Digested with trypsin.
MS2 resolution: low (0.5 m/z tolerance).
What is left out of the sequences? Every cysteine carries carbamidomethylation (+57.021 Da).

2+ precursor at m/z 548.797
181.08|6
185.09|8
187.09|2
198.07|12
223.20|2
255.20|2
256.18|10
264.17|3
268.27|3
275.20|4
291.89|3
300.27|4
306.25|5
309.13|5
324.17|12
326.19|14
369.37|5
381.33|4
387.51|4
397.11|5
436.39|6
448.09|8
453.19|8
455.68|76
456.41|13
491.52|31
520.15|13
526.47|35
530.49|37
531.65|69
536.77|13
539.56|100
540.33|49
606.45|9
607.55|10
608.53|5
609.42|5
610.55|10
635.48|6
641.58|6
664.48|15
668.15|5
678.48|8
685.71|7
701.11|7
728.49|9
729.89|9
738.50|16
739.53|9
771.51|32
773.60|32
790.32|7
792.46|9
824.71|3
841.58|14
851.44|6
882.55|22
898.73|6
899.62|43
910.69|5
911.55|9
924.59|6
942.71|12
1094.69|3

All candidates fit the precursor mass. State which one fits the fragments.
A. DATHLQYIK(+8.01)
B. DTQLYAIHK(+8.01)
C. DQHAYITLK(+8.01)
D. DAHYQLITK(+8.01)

The answer is D.

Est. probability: 99%
What each peak is: 187.09 -> b2, 256.18 -> y2, 306.25 -> b3-H2O, 324.17 -> b3, 369.37 -> y3, 387.51 -> y6^2+, 455.68 -> y7^2+, 491.52 -> y8^2+, 539.56 -> p-H2O^2+, 610.55 -> y5, 728.49 -> b6, 773.60 -> y6, 841.58 -> b7, 910.69 -> y7, 924.59 -> b8-H2O, 942.71 -> b8